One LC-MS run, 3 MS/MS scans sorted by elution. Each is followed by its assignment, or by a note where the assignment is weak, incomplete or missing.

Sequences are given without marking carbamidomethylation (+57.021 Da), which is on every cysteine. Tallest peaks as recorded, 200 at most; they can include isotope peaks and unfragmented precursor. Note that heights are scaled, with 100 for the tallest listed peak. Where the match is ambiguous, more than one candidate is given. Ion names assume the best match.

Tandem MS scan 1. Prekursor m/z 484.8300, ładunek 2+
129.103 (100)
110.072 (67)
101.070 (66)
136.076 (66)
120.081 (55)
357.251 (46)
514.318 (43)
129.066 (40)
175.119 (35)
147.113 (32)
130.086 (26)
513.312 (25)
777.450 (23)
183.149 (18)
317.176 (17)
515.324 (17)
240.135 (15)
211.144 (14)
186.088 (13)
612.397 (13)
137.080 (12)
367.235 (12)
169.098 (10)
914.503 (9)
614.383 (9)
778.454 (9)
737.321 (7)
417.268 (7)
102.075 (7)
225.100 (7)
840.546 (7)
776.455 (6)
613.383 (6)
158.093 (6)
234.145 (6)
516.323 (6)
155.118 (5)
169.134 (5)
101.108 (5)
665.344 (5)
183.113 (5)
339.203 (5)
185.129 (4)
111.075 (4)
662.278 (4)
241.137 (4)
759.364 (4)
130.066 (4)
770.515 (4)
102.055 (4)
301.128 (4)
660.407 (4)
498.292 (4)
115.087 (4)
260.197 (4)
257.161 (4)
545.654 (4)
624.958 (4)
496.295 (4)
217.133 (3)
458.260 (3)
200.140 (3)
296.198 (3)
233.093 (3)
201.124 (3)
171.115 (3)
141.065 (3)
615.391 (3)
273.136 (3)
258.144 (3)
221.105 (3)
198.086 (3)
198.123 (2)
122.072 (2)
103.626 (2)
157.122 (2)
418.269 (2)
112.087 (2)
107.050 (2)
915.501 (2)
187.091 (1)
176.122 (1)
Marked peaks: 101.108: a1, 129.103: y1-H2O, 130.086: y1-NH3, 147.113: y1, 183.113: b2-NH3, 200.140: b2, 260.197: y2, 296.198: b3-NH3, 357.251: y3, 840.546: y8
Proposed sequence: KALVTVPLK
Match probability: 0.60
Could also be: -

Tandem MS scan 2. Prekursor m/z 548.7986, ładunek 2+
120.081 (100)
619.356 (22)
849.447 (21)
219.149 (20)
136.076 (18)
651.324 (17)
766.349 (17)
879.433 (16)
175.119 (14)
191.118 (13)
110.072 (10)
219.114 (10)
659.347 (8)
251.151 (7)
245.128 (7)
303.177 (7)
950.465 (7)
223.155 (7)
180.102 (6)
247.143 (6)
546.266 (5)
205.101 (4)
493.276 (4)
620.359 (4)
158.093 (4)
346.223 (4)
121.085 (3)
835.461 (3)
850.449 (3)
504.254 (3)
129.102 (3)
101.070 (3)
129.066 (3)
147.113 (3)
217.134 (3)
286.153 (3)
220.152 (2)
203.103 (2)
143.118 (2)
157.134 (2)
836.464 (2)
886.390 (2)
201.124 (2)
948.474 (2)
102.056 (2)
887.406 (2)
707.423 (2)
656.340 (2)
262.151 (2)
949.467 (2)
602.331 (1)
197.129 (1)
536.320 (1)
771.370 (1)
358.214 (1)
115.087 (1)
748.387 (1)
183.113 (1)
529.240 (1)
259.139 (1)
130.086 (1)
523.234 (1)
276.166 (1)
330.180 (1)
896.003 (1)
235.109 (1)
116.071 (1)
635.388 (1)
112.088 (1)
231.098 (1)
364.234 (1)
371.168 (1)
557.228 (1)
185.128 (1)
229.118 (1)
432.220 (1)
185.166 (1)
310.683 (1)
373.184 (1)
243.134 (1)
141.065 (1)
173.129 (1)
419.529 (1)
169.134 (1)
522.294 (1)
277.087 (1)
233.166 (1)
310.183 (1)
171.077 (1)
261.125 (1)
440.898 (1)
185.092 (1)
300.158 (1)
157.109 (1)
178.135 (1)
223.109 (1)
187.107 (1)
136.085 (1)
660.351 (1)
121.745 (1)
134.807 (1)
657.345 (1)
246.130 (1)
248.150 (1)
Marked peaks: 102.056: immonium E, 112.088: immonium R-NH3, 120.081: immonium F, 121.085: immonium F M+1, 157.109: y1-H2O, 158.093: y1-NH3, 173.129: int(VT-CO), 175.119: y1, 183.113: int(VT-H2O), 201.124: int(VT), 203.103: int(TE-CO), 219.149: a2, 220.152: a2 M+1, 231.098: int(TE), 245.128: y2-NH3, 246.130: y2-NH3 M+1, 247.143: b2, 262.151: y2, 310.183: y5^2, 310.683: y5^2 M+1, 330.180: b3-H2O, 358.214: y3-NH3, 602.331: y5-NH3, 619.356: y5, 620.359: y5 M+1, 849.447: y7, 850.449: y7 M+1
Proposed sequence: FVTEPFISR at M+1
Match probability: 0.80
Could also be: -
Looks chimeric with: HLLEYDDVLNEQR [z=3] - 251.151: b2, 303.177: y2, 364.234: b3, 432.220: y3, 493.276: b4, 546.266: y4, 656.340: b5, 659.347: y5, 771.370: b6, 886.390: b7

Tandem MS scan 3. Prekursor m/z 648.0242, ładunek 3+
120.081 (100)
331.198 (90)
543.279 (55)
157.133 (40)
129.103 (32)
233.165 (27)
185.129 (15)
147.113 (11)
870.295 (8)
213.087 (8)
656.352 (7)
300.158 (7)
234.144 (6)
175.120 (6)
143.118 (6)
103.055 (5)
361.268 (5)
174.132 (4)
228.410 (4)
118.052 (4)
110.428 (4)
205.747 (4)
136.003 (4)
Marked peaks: 120.081: immonium F, 129.103: y1-H2O, 147.113: y1, 157.133: a2, 185.129: b2, 213.087: int(DP), 234.144: y2, 300.158: int(IEG), 331.198: y3, 543.279: y5
Proposed sequence: ALFIEGLKELGLDPDPSK
Match probability: 0.90
Could also be: -
Modified residues: none
Precursor error: +2.5 ppm
Intensity explained: 80%
Stretches of unproven order: A1-L2, F3-D13, P14-D15

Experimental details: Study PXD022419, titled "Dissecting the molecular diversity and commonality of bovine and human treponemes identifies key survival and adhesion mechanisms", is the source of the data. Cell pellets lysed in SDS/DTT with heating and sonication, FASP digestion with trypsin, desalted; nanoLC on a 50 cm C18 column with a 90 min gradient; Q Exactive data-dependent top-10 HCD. The enzyme used for digestion was trypsin. Tandem mass spectra were obtained on Q Exactive.